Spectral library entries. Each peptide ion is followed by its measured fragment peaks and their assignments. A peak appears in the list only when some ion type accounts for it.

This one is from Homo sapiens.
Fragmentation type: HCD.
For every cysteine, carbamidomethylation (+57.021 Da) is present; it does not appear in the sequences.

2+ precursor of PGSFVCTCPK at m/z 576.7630
127.087	30	a2
129.102	74	y1-H2O
133.043	25	C(cam) immonium
147.113	58	y1
155.081	91	b2
224.103	36	b3-H2O
226.156	16	y2-H2O
242.113	58	b3
244.165	83	y2
274.118	16	int(GSF-H2O)
292.130	28	int(GSF)
361.188	27	a4
389.184	38	b4
391.198	15	int(GSFV)
404.197	39	y3
505.244	46	y4
665.275	96	y5
764.342	59	y6
911.412	36	y7
998.444	36	y8
1055.463	100	y9
Confidence in the match: 99%

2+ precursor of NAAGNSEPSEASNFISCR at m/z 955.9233
158.092	10	a2
175.119	14	y1
184.072	3	int(NS-H2O)
186.087	23	b2
202.082	3	int(NS)
240.099	5	b3-NH3
241.094	3	int(GNS-H2O)
243.109	5	int(AGN)
257.124	10	b3
259.104	5	int(GNS)
270.109	5	int(SEA-H2O)
273.120	4	int(ASN)
288.120	5	int(SEA)
314.147	6	b4
335.151	4	y2
349.153	3	int(SNF)
411.163	5	b5-NH3
422.183	14	y3
428.187	4	b5
535.268	7	y4
634.288	4	y11^2
682.333	4	y5
796.378	3	y6
883.409	9	y7
1083.486	4	y9
1170.525	6	y10
1249.572	5	y11-H2O
1250.566	5	y11-H2O isotope
1267.573	100	y11
1396.614	10	y12
1483.644	10	y13
1654.712	10	y15
1725.750	5	y16
Confidence in the match: 99%